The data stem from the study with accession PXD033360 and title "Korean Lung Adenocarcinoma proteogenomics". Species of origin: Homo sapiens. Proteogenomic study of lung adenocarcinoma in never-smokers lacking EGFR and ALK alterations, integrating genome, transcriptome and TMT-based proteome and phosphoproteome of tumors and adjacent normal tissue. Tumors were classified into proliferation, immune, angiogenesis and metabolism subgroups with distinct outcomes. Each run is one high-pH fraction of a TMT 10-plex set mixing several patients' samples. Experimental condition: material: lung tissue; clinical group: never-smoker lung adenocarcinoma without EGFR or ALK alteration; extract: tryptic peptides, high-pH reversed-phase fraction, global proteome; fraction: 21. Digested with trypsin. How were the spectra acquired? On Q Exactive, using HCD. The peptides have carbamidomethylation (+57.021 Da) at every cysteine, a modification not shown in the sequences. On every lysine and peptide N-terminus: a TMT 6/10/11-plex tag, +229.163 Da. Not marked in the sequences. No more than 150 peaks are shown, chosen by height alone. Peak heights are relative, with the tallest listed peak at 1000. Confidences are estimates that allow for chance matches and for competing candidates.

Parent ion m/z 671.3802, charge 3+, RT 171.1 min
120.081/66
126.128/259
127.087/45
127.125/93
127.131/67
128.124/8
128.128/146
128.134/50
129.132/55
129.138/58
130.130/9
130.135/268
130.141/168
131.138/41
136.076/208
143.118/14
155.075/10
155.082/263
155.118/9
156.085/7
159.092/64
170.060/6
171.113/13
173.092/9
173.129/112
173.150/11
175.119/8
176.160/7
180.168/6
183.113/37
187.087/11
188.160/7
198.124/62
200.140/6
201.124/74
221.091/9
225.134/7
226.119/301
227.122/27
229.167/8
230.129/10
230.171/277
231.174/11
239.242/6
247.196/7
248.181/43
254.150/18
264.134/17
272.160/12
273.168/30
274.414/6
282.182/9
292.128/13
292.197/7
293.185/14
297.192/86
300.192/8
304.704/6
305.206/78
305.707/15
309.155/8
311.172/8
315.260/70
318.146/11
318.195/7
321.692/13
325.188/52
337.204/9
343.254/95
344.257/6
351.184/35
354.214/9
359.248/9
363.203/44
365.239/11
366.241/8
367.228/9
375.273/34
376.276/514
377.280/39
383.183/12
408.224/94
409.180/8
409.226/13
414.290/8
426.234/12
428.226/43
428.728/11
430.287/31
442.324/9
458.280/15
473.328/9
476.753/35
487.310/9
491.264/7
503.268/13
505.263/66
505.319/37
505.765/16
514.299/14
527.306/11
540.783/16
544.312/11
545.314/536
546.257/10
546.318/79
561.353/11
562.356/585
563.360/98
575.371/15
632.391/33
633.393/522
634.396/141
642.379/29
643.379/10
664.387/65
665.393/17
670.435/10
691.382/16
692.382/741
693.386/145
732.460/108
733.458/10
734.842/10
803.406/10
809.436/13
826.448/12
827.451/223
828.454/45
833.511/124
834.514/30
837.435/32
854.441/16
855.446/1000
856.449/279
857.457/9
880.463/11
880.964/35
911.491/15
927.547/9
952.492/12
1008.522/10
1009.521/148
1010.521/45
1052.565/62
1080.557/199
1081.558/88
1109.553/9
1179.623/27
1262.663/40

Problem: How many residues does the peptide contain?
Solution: 14 residues long.

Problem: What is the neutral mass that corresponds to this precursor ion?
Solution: Subtract 1.00728 from the m/z and multiply the result by 3: 2011.119 Da.

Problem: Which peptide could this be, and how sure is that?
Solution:
  ISDFYPGAVTVAWK - confident, 99%

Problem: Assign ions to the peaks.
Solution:
376.276,y(1)
562.356,y(2)
633.393,y(3)
732.460,y(4)
833.511,y(5)
343.254,b(1)
430.287,b(2)
545.314,b(3)
692.382,b(4)
855.446,b(5)
952.492,b(6)
1009.521,b(7)
1080.557,b(8)
1179.623,b(9)
359.248,y(1)-NH3
273.168,y(2)-NH3++
458.280,y(6)-NH3++
527.306,b(3)-H2O
837.435,b(5)-H2O
1262.663,b(10)-H2O
315.260,a(1)
664.387,a(4)
827.451,a(5)
1052.565,a(8)
127.087,int(PG-CO)
143.118,int(AV-CO)
155.082,int(PG)
171.113,int(AV)
173.129,int(VT-CO)
183.113,int(VT-H2O)
201.124,int(VT)
226.119,int(PGA)
254.150,int(AVT-H2O)
272.160,int(AVT)
282.182,int(VTV-H2O)
300.192,int(VTV)
318.146,int(YPG)
325.188,int(PGAV)
426.234,int(PGAVT)
120.081,imm. F
136.076,imm. Y
159.092,imm. W
230.171,tag ion
126.128,reporter
127.125,reporter
127.131,reporter
128.124,reporter
128.128,reporter
128.134,reporter
129.132,reporter
129.138,reporter
130.130,reporter
130.135,reporter
130.141,reporter
131.138,reporter
156.085,int(PG) isotope
227.122,int(PGA) isotope
231.174,tag ion isotope
344.257,b(1) isotope
377.280,y(1) isotope
546.318,b(3) isotope
563.360,y(2) isotope
634.396,y(3) isotope
665.393,a(4) isotope
693.386,b(4) isotope
733.458,y(4) isotope
828.454,a(5) isotope
834.514,y(5) isotope
856.449,b(5) isotope
857.457,b(5) 2nd isotope
1010.521,b(7) isotope
1081.558,b(8) isotope

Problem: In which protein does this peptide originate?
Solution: Immunoglobulin lambda-1 light chain (P0DOX8), residues 140 to 153 (shared; other genes: 4).